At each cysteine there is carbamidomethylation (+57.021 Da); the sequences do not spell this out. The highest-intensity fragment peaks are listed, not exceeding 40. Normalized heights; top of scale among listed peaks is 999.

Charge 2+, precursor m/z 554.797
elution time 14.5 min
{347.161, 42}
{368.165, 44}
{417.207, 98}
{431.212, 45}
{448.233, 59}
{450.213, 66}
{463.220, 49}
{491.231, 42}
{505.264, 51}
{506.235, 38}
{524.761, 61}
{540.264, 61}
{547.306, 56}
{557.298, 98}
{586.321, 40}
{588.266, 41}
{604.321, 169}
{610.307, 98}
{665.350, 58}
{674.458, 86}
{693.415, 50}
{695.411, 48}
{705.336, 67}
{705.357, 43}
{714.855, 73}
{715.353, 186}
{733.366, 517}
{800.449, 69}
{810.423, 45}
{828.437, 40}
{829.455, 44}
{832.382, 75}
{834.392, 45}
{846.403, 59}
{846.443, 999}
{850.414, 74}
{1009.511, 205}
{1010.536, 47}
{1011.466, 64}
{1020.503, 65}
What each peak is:
448.23	y3 +WSR
547.31	y4 +V
604.32	y5 +G
733.37	y6 +E
846.44	y7 +I
1009.51	y8 +Y
505.26	b4
431.21	y3-NH3
586.32	y5-H2O
715.35	y6-H2O
828.44	y7-H2O
463.22	int. YIEG
Rank 1: VYIEGVWSR [99%]
Modified residues: none | Calculated mass: 1107.5713 Da | Cleavages seen: 6 of 8 | Measured neutral mass: 1107.579 Da | Order not shown by the fragments: W7-R9

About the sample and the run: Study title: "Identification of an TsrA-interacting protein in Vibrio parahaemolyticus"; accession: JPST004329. The sample: organism: Vibrio parahaemolyticus; strain: RIMD2210633. Digested with trypsin.